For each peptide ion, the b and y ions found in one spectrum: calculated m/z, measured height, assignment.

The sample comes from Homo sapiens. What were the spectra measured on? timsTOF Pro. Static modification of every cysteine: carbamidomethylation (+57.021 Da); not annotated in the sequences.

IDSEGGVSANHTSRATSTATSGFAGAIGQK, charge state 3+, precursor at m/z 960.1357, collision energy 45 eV
445.19 : 468 b4
445.28 : 640 y4
573.34 : 320 y6
848.46 : 359 y9
935.49 : 999 y10
1036.54 : 554 y11
1107.58 : 898 y12
1208.63 : 531 y13
1295.66 : 562 y14

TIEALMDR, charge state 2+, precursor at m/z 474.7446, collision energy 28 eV
215.14 : 238 b2
290.15 : 443 y2
344.18 : 313 b3
415.22 : 313 b4
421.19 : 372 y3
534.27 : 878 y4
605.31 : 297 y5
734.35 : 999 y6
847.43 : 113 y7

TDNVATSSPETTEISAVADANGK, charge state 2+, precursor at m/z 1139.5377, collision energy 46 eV
331.12 : 847 b3
389.21 : 906 y4
430.19 : 728 b4
501.23 : 652 b5
504.24 : 542 y5
575.28 : 533 y6
602.28 : 610 b6
674.35 : 567 y7
689.31 : 423 b7
745.38 : 804 y8
776.34 : 940 b8
832.42 : 999 y9
1175.59 : 322 y12
1502.73 : 610 y15

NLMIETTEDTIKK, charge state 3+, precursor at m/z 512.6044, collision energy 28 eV
589.32 : 575 y10 2+
604.37 : 999 y5
702.35 : 583 b6
733.41 : 409 y6
834.46 : 704 y7
935.50 : 590 y8
1064.55 : 666 y9
1177.63 : 91 y10

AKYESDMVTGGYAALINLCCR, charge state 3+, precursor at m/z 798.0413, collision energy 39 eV
418.20 : 580 y6 2+
495.18 : 999 y3
570.26 : 735 b11 2+
608.26 : 257 y4
687.31 : 984 b13 2+
722.31 : 441 y5
825.34 : 683 b7
835.39 : 661 y6
924.41 : 779 b8
948.48 : 874 y7
949.47 : 632 b18 2+
1019.51 : 823 y8
1025.46 : 198 b9
1090.55 : 353 y9
1139.50 : 830 b11
1302.57 : 389 b12
1557.73 : 397 b15

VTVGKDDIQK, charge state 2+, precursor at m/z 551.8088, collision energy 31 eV
275.17 : 413 y2
357.21 : 586 b4
388.26 : 391 y3
503.28 : 977 y4
600.34 : 372 b6
618.31 : 247 y5
715.36 : 582 b7
746.40 : 372 y6
803.43 : 999 y7
828.45 : 347 b8
902.49 : 719 y8
956.50 : 232 b9
1003.54 : 442 y9

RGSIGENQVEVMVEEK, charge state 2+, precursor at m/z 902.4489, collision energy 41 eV
405.20 : 408 y3
504.27 : 527 y4
600.31 : 519 b6
635.31 : 408 y5
842.41 : 775 b8
863.42 : 999 y7
941.48 : 176 b9
1070.52 : 783 b10
1169.59 : 551 b11
1204.59 : 480 y10
1300.63 : 743 b12

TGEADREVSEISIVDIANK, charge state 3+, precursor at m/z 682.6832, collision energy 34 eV
288.12 : 498 b3
332.19 : 387 y3
429.70 : 511 b8 2+
445.28 : 394 y4
486.79 : 346 y9 2+
537.74 : 414 b10 2+
560.30 : 131 y5
594.28 : 306 b11 2+
630.28 : 552 b6
659.37 : 999 y6
759.33 : 306 b7
772.46 : 74 y7
801.39 : 390 b15 2+
844.45 : 340 y15 2+
858.40 : 235 b8
859.49 : 642 y8
879.97 : 461 y16 2+
944.49 : 646 y17 2+
945.43 : 266 b9
972.57 : 538 y9
973.00 : 360 y18 2+
1074.47 : 232 b10
1101.61 : 239 y10
1187.55 : 178 b11
1188.65 : 30 y11